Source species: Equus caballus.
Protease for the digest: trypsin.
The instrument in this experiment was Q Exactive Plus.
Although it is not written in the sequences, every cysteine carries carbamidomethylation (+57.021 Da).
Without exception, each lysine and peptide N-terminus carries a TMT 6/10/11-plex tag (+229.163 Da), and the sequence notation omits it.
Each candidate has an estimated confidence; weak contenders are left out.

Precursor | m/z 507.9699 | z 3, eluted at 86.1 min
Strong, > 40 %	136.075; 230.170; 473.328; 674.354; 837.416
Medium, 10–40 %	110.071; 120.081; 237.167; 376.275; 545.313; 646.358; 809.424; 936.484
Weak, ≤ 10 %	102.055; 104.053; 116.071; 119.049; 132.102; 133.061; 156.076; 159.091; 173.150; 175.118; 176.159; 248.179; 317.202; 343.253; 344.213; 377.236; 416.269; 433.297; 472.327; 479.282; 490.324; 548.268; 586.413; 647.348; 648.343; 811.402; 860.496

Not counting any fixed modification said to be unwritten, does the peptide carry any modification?
Nope.

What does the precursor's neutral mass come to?
Taking the proton mass 1.00728 off the m/z and then multiplying by 3 gives 1520.888 Da.

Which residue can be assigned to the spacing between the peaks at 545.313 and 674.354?
The step is 129.041; glutamate (E) has residue mass 129.043 and matches it.

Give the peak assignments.
102.055  imm E
136.075  imm Y
230.170  intact tag
237.167  y2(2+)
317.202  b1
376.275  y1
416.269  b2
473.328  y2
545.313  b3
586.413  y3
646.358  a4
674.354  b4
809.424  a5
837.416  b5
936.484  b6

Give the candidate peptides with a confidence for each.
SVEEYVLPK
How sure: 99%

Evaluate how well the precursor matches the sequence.
The deviation from the calculated m/z of 507.9691 is +1.5 ppm.

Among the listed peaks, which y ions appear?
y1, y2 and y3.

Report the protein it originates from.
Alpha-2-macroglobulin like 1 (A2ML1, F6YA47), residues 211 to 219.